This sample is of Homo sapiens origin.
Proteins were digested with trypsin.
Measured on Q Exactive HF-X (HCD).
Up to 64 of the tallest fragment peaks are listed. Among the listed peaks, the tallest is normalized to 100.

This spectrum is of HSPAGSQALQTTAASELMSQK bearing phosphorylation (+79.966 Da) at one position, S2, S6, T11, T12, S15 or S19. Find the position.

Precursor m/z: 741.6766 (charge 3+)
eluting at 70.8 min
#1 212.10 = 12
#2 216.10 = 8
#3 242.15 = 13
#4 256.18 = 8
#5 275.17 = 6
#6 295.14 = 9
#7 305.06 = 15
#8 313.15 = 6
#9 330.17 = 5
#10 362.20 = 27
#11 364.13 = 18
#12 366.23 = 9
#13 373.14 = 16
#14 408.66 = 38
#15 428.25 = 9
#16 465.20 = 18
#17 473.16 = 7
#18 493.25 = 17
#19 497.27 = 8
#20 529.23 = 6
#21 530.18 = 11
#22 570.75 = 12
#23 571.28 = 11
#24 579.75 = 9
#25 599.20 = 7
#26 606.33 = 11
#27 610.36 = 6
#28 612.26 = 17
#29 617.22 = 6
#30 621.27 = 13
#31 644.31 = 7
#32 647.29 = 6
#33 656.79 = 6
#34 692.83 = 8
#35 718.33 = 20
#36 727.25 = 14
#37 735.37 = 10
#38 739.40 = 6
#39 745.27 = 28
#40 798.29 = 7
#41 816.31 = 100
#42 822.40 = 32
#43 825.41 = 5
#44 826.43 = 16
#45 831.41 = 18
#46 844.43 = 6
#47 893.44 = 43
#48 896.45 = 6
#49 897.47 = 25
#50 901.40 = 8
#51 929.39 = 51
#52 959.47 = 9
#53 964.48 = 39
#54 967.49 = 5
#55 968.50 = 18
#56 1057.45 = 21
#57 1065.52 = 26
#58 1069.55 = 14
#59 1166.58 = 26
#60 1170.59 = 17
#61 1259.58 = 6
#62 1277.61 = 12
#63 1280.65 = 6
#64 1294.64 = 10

The fragment evidence, b2 at 305.06, b4 at 473.16 and b5 at 530.18, agrees with S2 but not with S6. Ion(s) b8(2+) at 408.66, b8 at 816.31 and b9 at 929.39: match for S2, no match for T11. b8(2+) at 408.66, b8 at 816.31 and b9 at 929.39 will fit S2 but will not fit T12. The location is S2: HS[Phospho]PAGSQALQTTAASELMSQK.

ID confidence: 99%
Annotation:
816.31: b8
929.39: b9
893.44: y8
964.48: y9
408.66: b8(2+)
822.40: y7
745.27: b7
362.20: y3
1166.58: y11
1065.52: y10
1057.45: b10
718.33: b8-H3PO4
831.41: b9-H3PO4
364.13: b7-H2O(2+)
465.20: b9(2+)
493.25: y4
373.14: b7(2+)
305.06: b2
727.25: b7-H2O
242.15: int LQ
621.27: b12-H2O(2+)
1277.61: y12-NH3
570.75: b11-H2O(2+)
530.18: b5
606.33: y5
735.37: y6
1294.64: y12
579.75: b11(2+)
959.47: b10-H3PO4
216.10: int SQ
901.40: a9
473.16: b4
798.29: b8-H2O
599.20: b6-H2O
275.17: y2
647.29: b7-H3PO4
313.15: int PAGS
617.22: b6
656.79: b13-H2O(2+)
529.23: b10(2+)
330.17: int SEL